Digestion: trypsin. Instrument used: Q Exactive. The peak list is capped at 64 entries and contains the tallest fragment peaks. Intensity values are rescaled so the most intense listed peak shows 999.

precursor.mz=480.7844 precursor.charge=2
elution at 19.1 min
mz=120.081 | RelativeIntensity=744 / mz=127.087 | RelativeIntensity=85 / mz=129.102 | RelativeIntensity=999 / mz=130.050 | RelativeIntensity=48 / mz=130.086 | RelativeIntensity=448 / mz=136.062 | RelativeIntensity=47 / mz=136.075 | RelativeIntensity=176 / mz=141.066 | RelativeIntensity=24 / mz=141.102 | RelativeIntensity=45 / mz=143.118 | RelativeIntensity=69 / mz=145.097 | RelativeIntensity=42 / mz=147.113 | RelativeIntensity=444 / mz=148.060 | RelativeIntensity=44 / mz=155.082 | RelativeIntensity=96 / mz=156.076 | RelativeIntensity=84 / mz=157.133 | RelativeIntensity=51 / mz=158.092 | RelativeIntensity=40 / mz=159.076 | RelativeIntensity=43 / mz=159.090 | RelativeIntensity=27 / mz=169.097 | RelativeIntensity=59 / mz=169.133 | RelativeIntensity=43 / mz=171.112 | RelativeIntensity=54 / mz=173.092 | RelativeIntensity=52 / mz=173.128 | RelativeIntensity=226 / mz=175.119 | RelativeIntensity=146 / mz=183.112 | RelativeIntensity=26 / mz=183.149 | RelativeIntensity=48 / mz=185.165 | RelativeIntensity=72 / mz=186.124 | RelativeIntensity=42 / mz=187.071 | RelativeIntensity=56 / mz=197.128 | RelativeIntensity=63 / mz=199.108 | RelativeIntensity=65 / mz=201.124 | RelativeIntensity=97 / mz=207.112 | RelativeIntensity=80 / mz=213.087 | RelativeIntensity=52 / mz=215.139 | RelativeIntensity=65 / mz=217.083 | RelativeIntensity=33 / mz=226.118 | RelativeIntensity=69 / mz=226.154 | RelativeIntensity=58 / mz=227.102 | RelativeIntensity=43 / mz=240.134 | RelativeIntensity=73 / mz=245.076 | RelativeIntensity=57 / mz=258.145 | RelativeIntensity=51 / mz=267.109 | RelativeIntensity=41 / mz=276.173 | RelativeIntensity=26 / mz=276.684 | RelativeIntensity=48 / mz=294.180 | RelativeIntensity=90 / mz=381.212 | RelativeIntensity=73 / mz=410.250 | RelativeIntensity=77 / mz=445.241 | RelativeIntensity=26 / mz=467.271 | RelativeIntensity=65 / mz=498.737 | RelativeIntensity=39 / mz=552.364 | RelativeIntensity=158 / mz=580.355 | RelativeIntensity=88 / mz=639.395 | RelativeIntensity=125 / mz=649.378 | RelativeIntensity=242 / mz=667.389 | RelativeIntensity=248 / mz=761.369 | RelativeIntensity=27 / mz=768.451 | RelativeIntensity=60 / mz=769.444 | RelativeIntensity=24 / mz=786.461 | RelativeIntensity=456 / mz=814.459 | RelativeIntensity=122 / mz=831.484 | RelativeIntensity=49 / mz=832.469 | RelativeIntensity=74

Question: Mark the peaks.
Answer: 120.08 is imm. F | 127.09 is a2 | 129.10 is y1-H2O | 130.09 is y1-NH3 | 147.11 is y1 | 155.08 is b2 | 226.15 is a3 | 240.13 is int. GIS-H2O | 258.15 is int. GIS | 294.18 is y2 | 381.21 is y3 | 410.25 is b4 | 467.27 is b5 | 552.36 is a6 | 580.36 is b6 | 639.40 is a7 | 649.38 is b7-H2O | 667.39 is b7 | 786.46 is a8 | 814.46 is b8

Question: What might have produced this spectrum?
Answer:
- GPVRGISFK (99%)

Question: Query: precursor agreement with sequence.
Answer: Taking 480.7849 as the calculated m/z, the error equals -1.0 ppm.

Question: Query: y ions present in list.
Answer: y1, y2 and y3.

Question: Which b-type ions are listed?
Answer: b2, b4, b5, b6, b7 and b8.

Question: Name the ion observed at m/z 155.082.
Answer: Ion: b2. m/z: 155.082. Corresponds to the first 2 residues (GP), charge 1+.